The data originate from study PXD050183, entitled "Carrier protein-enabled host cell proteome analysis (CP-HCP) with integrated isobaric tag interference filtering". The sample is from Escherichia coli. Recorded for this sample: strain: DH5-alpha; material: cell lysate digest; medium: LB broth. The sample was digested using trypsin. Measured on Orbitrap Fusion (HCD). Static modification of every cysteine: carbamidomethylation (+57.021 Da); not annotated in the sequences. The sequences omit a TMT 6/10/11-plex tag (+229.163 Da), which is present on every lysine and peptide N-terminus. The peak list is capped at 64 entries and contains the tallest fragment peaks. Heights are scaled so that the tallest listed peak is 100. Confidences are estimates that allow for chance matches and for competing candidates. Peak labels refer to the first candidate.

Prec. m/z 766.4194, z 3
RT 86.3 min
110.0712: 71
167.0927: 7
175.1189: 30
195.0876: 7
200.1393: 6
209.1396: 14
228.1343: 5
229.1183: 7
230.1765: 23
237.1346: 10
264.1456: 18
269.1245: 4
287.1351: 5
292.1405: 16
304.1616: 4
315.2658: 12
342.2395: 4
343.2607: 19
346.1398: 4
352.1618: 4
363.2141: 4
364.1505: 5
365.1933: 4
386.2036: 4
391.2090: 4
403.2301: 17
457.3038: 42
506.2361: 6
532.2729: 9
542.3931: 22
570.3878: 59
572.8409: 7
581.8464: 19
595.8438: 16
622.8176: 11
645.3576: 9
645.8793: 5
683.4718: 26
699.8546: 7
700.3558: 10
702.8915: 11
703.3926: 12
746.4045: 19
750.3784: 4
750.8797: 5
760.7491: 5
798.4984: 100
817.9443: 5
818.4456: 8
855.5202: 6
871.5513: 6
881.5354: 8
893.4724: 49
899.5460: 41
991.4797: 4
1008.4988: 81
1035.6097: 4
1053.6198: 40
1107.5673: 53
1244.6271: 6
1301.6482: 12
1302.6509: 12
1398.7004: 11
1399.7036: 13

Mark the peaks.
y1+ 175.1189, y2+ 304.1616, y3+ 403.2301, y4+ 532.2729, y5+ 645.3576, y6+ 746.4045, y7+ 893.4724, y8+ 1008.4988, y9+ 1107.5673, y10+ 1244.6271, y10++ 622.8176, y11+ 1301.6482, y12+ 1398.7004, y12++ 699.8546, y13++ 750.3784, b4+ 683.4718, b5+ 798.4984, b6+ 899.5460, b8+ 1053.6198, b9++ 595.8438, b11++ 702.8915, y2-NH3+ 287.1351, y3-NH3+ 386.2036, y6-NH3++ 365.1933, y8-NH3+ 991.4797, b6-H2O+ 881.5354, b8-H2O+ 1035.6097, b13-H2O++ 817.9443, a6+ 871.5513, int(GH-CO) 167.0927, int(GH) 195.0876, int(NI-CO) 200.1393, int(HV-CO) 209.1396, int(NI) 228.1343, int(ID) 229.1183, int(HV) 237.1346, int(PGH) 292.1405, int(DFT-H2O) 346.1398, int(HVD) 352.1618, int(DFT) 364.1505, int(PGHV) 391.2090, int(PGHVD) 506.2361, Imm-H 110.0712, y12++ iso1 700.3558, b11++ iso1 703.3926, y13++ iso1 750.8797, b13-H2O++ iso1 818.4456, y11+ iso1 1302.6509, y12+ iso1 1399.7036

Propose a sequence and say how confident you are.
INIIDTPGHVDFTIEVER
Chance of being right: 99%

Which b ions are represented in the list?
b4, b5, b6, b8, b9 and b11.

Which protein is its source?
Elongation factor G (fusA, P0A6N0), residues 84 to 101.